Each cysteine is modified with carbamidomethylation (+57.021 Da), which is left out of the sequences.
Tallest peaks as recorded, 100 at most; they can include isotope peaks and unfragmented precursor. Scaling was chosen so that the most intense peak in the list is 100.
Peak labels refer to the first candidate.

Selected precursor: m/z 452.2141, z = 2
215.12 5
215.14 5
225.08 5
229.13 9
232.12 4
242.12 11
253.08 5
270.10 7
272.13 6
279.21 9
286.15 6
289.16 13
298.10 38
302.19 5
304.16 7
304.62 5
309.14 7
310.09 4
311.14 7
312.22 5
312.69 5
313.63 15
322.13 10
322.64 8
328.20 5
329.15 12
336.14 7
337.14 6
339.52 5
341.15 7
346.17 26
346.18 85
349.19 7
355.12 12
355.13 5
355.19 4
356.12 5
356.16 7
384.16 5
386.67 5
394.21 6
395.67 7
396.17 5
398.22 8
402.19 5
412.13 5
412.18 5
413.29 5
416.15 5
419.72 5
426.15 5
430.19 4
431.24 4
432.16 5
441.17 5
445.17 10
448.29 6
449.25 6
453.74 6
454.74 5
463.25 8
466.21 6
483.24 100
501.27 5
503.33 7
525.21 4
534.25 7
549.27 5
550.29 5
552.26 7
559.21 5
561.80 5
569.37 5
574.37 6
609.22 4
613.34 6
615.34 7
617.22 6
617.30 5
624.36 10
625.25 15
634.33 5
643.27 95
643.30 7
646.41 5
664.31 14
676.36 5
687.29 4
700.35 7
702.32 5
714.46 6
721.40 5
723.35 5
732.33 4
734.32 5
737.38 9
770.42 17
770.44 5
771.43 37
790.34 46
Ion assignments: 215.12 [y2-NH3], 242.12 [y5++], 270.10 [internal CH-CO], 272.13 [y3-NH3], 289.16 [y3], 298.10 [internal CH], 313.63 [y6-NH3++], 322.13 [y6++], 322.64 [y6++ iso1], 329.15 [y4-NH3], 346.18 [y4], 355.12 [internal CHG], 395.67 [y7++], 396.17 [y7++ iso1], 445.17 [internal FCH], 466.21 [y5-NH3], 483.24 [y5], 643.27 [y6], 790.34 [y7]
Candidate: LFCHGGGR
ID confidence: 98%
Mods: only the fixed ones
Elemental formula: C38H58N14O10S
Monoisotopic mass: 902.4181 Da
Bond coverage: 5 of 7
Protein: Phosphoserine aminotransferase (serC, Q8XEA7)
Position in protein: 70-77
Organism: Escherichia coli
Specificity: one end was not made by the enzyme

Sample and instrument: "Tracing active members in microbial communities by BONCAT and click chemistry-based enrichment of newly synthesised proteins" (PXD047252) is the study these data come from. The study covers Saccharomyces cerevisiae and Escherichia coli str. K-12 substr. W3110. The sample: extract: newly synthesised protein eluate (amino acid-blocked streptavidin beads). Proteolysis was carried out with trypsin. The mass spectrometer was Bruker Daltonics timsTOF series.